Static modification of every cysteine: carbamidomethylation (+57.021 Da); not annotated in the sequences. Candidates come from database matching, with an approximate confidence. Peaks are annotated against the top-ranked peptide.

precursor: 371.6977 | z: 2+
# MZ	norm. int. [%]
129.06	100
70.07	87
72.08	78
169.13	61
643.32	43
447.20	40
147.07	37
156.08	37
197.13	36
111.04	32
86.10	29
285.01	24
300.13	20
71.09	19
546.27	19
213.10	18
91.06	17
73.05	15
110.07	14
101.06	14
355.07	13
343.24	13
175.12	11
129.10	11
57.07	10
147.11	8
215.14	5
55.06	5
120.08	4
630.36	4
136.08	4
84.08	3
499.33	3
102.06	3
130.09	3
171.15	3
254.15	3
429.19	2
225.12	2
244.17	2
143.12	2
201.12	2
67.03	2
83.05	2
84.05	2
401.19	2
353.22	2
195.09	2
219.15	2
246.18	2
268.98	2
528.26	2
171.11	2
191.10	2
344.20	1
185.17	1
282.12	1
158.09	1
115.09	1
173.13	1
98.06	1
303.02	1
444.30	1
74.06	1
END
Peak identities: Imm-P at 70.07; Imm-V at 72.08; Imm-H at 110.07; Imm-F at 120.08; y1 at 156.08; a2 at 169.13; y2-H2O at 195.09; b2 at 197.13; y2 at 213.10; y3-H2O at 282.12; y3 at 300.13; int. PVF at 344.20; y4-H2O at 429.19; y4 at 447.20; y5-H2O at 528.26; y5 at 546.27; y6 at 643.32
Best hit: VPVFSGH
Confidence in the match: 99%
Elemental formula: C35H51N9O9
Matched intensity: 52%
Bonds covered: 6 of 6
Source protein: Aspartate-semialdehyde dehydrogenase (asd2, A0ABY3Z7M0)
Specificity: one end was not made by the enzyme

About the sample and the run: Taxonomy: Streptomyces rimosus subsp. rimosus. Recorded for this sample: material: cells. The sample was digested using trypsin. Acquisition instrument: Q Exactive HF. Where isotope peaks gave a fragment's charge, it was converted to its singly charged m/z.